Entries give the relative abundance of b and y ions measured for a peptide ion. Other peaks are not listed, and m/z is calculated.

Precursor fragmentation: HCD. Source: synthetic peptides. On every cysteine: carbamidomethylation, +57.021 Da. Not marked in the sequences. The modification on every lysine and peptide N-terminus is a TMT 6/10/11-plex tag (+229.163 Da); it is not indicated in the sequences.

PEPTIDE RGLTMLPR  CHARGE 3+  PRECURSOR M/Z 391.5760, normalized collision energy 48
136.589 : 0.01 [y2 2+]
175.119 : 1.00 [y1]
193.132 : 0.03 [y3 2+]
193.639 : 0.23 [b1 2+]
222.150 : 0.14 [b2 2+]
272.172 : 0.57 [y2]
278.692 : 0.07 [b3 2+]
329.216 : 0.22 [b4 2+]
385.256 : 0.20 [y3]
386.271 : 0.07 [b1]
394.736 : 0.06 [b5 2+]
443.293 : 0.05 [b2]
516.296 : 0.16 [y4]
556.377 : 0.03 [b3]
617.344 : 0.07 [y5]
657.424 : 0.08 [b4]
730.428 : 0.01 [y6]
787.449 : 0.03 [y7]
788.465 : 0.02 [b5]

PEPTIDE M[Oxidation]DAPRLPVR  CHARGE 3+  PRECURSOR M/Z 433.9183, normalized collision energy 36
175.119 : 0.49 [y1]
186.124 : 0.05 [y3 2+]
274.187 : 0.02 [y2]
320.716 : 0.01 [y5 2+]
369.243 : 0.10 [y6 2+]
371.240 : 0.30 [y3]
404.761 : 1.00 [y7 2+]
408.715 : 0.04 [b5 2+]
462.275 : 0.14 [y8 2+]
465.257 : 0.03 [b6 2+]
484.324 : 0.19 [y4]
492.233 : 0.11 [b2]
563.270 : 0.03 [b3]

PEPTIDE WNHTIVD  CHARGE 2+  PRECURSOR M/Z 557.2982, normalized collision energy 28
233.113 : 0.08 [y2]
346.197 : 0.02 [y3]
384.703 : 1.00 [b4 2+]
441.245 : 0.43 [b5 2+]
490.779 : 0.24 [b6 2+]
530.292 : 0.06 [b2]
667.351 : 0.12 [b3]
768.399 : 0.10 [b4]
881.483 : 0.04 [b5]

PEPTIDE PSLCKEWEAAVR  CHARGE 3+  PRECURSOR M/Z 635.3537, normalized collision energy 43
175.119 : 1.00 [y1]
274.187 : 0.06 [y2]
345.224 : 0.08 [y3]
414.255 : 0.22 [b2]
416.262 : 0.34 [y4]
522.817 : 0.13 [b5 2+]
527.339 : 0.08 [b3]
545.304 : 0.07 [y5]
587.339 : 0.34 [b6 2+]
680.378 : 0.16 [b7 2+]
687.370 : 0.07 [b4]
731.383 : 0.28 [y6]
744.900 : 0.33 [b8 2+]
745.903 : 0.13 [y10 2+]
780.418 : 0.16 [b9 2+]
815.937 : 0.08 [b10 2+]
860.426 : 0.09 [y7]
865.471 : 0.10 [b11 2+]

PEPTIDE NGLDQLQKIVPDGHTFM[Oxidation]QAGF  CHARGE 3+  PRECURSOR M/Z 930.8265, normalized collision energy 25
734.948 : 0.29 [b9 2+]
784.482 : 1.00 [b10 2+]
890.522 : 0.43 [b12 2+]
987.562 : 0.14 [b14 2+]
1223.515 : 0.29 [y11]

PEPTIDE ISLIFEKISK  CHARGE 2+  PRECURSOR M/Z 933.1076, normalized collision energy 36
343.254 : 0.31 [b1]
376.276 : 0.23 [y1]
430.286 : 0.21 [b2]
463.308 : 0.21 [y2]
543.370 : 0.38 [b3]
576.392 : 0.10 [y3]
605.384 : 0.09 [y6 2+]
645.415 : 0.08 [b7 2+]
656.454 : 0.25 [b4]
661.926 : 0.04 [y7 2+]
701.957 : 0.05 [b8 2+]
761.984 : 0.11 [y9 2+]
803.523 : 0.09 [b5]
932.565 : 1.00 [b6]
1062.692 : 0.11 [y5]
1209.761 : 0.36 [y6]
1289.823 : 0.09 [b7]
1322.845 : 0.13 [y7]
1402.907 : 0.08 [b8]
1435.929 : 0.05 [y8]
1522.961 : 0.25 [y9]

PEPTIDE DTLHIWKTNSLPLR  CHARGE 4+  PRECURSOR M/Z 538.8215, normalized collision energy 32
175.119 : 0.12 [y1]
348.698 : 0.75 [b4 2+]
385.256 : 0.12 [y3]
405.240 : 0.19 [b5 2+]
446.245 : 0.06 [b2]
451.608 : 0.19 [b7 3+]
523.305 : 0.06 [b9 3+]
531.986 : 0.12 [y11 3+]
552.315 : 0.06 [b10 3+]
559.329 : 0.44 [b3]
579.364 : 0.31 [y8 2+]
585.372 : 0.06 [y5]
672.404 : 1.00 [y9 2+]
696.388 : 0.25 [b4]
728.945 : 0.44 [y10 2+]
800.462 : 0.12 [y7]

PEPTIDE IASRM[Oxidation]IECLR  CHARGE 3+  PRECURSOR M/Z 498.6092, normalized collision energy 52
175.119 : 1.00 [y1]
288.203 : 0.16 [y2]
329.216 : 0.32 [b4 2+]
343.254 : 0.71 [b1]
402.734 : 0.03 [b5 2+]
414.291 : 0.56 [b2]
448.234 : 0.29 [y3]
501.323 : 0.25 [b3]
577.276 : 0.26 [y4]
690.360 : 0.12 [y5]